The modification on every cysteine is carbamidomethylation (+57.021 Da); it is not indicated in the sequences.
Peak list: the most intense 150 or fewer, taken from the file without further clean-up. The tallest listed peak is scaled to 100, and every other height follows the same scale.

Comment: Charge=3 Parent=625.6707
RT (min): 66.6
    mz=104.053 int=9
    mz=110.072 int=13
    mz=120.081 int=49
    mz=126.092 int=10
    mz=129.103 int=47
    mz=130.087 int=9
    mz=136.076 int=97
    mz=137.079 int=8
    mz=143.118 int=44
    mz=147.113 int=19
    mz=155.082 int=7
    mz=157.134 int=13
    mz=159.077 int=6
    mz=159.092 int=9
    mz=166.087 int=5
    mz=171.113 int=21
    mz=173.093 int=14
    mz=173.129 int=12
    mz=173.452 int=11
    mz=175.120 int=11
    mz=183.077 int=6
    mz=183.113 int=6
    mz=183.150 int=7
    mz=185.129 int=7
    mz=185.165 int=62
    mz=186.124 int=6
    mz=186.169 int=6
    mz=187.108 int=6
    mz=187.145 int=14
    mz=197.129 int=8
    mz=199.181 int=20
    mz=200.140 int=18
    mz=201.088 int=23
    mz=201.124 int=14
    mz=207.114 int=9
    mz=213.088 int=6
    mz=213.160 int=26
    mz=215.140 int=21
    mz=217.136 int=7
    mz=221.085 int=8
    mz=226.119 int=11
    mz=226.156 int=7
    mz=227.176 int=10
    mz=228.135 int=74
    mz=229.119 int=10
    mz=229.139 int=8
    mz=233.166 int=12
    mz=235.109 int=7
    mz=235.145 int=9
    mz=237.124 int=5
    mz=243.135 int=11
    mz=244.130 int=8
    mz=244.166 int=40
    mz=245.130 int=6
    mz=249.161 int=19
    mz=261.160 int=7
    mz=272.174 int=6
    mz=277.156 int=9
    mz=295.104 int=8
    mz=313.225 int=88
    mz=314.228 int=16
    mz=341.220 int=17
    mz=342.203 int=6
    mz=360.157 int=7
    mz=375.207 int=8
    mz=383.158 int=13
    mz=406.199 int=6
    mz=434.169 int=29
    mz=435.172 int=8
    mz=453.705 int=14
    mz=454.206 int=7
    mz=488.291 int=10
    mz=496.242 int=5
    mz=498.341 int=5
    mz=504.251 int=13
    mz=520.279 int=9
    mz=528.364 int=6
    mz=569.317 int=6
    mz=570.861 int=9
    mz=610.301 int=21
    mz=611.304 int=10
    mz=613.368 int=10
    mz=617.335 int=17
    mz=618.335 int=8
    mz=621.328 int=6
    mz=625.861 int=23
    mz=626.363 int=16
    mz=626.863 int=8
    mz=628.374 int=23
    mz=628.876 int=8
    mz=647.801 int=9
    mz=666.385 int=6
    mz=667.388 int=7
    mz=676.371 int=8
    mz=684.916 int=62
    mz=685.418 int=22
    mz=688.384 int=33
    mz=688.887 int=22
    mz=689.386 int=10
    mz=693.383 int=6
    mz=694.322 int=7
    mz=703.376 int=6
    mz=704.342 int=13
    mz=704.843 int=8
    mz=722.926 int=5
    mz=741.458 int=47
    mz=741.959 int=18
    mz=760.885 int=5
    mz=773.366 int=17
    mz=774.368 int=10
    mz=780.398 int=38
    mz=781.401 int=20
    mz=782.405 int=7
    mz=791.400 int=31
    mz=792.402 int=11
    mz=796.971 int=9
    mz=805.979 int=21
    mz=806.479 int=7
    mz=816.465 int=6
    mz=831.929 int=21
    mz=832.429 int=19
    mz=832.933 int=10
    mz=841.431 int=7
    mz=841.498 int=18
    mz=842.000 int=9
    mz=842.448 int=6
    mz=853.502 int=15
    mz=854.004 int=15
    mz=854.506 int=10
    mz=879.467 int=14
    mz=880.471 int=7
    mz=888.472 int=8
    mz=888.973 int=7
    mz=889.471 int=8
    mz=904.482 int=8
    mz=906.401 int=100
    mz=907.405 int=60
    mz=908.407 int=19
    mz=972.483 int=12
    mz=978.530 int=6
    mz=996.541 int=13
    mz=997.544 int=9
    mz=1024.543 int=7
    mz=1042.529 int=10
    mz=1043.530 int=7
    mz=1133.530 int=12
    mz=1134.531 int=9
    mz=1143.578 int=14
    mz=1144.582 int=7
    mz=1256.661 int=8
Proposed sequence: VLYDKLTYVYIEMPK (confident)
Modifications: none | Molecular formula: C90H139N17O24S | Monoisotopic mass: 1873.9900 Da | Mass error: +0.2 ppm | Intensity explained: 27% | Precursor neutral mass: 1873.990 Da
Marked peaks: immonium Y (136.076), a2 (185.165), y1-H2O (129.103), y2 (244.166), y6 (780.398), b2 (213.160), y13 2+ (831.929), y6 13C (781.401), y13 2+ 13C (832.429), y1 (147.113), y5 (617.335), y9 (1143.578), y7 (879.467), y4 (504.251), b8 (996.541), y13 2+ 13C2 (832.933), y8 (1042.529), internal LYDK (520.279), y1-NH3 (130.087), immonium M (104.053), b8 13C (997.544), y3 (375.207), y14 2+ (888.472), y5 13C (618.335), y10 (1256.661), immonium Y 13C (137.079), y14 2+ 13C2 (889.471), y6 13C2 (782.405), y2-H2O (226.156), y9 13C (1144.582), y14 2+ 13C (888.973), y8 13C (1043.530), y7 13C (880.471), a2 13C (186.169), b8-H2O (978.530), b10-NH3 2+ (621.328), internal YIE (406.199)

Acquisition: Proteomic stable isotope probing was used to identify active members of mouse cecal microbiota that assimilate carbon from glucose. Cecal microbiota were incubated anaerobically in deoxygenated M9 medium with 100% U-13C glucose, and proteins were analysed by metaproteomics to measure 13C incorporation. Proteins extracted from anaerobic cultures, FASP trypsin digestion (30 kDa filters), desalted; 1 µg peptides on XSelect CSH C18 nanoLC, 90 min gradient, Orbitrap Fusion DDA, HCD MS2 at 30,000 resolution, 5 m/z isolation window. Experimental condition: organism: mouse cecal microbiota; treatment: 100% U-13C glucose labelling; medium: deoxygenated M9 medium with 0.3 g/L sodium thioglycolate; setting: anaerobic incubation. Digested with trypsin. Peptides were fragmented with HCD and the spectra were recorded on Orbitrap Fusion Lumos.